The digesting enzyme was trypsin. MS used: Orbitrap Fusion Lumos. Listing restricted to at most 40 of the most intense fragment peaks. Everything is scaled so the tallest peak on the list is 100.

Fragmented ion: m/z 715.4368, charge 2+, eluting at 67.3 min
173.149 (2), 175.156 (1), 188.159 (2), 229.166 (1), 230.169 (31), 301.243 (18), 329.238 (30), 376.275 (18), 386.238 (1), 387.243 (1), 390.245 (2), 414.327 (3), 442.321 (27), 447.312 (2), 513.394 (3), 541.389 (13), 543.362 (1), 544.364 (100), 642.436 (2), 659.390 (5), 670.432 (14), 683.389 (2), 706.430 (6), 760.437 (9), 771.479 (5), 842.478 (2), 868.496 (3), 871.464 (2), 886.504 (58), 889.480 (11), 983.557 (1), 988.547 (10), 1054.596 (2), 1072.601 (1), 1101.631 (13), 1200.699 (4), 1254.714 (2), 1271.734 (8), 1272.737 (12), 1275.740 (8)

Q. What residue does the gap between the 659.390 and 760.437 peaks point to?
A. The residue mass of threonine (T) is 101.048, which matches the gap of 101.047.

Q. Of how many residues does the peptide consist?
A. It has 9 residues.

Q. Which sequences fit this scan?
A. (+229.16)-VLVETDPAK(+229.16)
Confidence: near certain

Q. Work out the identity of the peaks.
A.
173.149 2 none
175.156 1 none
188.159 2 none
229.166 1 none
230.169 31 tag ion
301.243 18 a(1)
329.238 30 b(1)
376.275 18 y(1)
386.238 1 none
387.243 1 none
390.245 2 none
414.327 3 a(2)
442.321 27 b(2)
447.312 2 y(2)
513.394 3 a(3)
541.389 13 b(3)
543.362 1 none
544.364 100 y(3)
642.436 2 a(4)
659.390 5 y(4)
670.432 14 b(4)
683.389 2 none
706.430 6 precursor-H2O 2+
760.437 9 y(5)
771.479 5 b(5)
842.478 2 none
868.496 3 b(6)-H2O
871.464 2 y(6)-H2O
886.504 58 b(6)
889.480 11 y(6)
983.557 1 b(7)
988.547 10 y(7)
1054.596 2 b(8)
1072.601 1 none
1101.631 13 y(8)
1200.699 4 none
1254.714 2 none
1271.734 8 none
1272.737 12 none
1275.740 8 none

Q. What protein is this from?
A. Enoyl-CoA delta isomerase 1 (ECI1, A0ABI7WFY7), residues 177 to 185.

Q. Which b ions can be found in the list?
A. b1, b2, b3, b4, b5, b6, b7 and b8.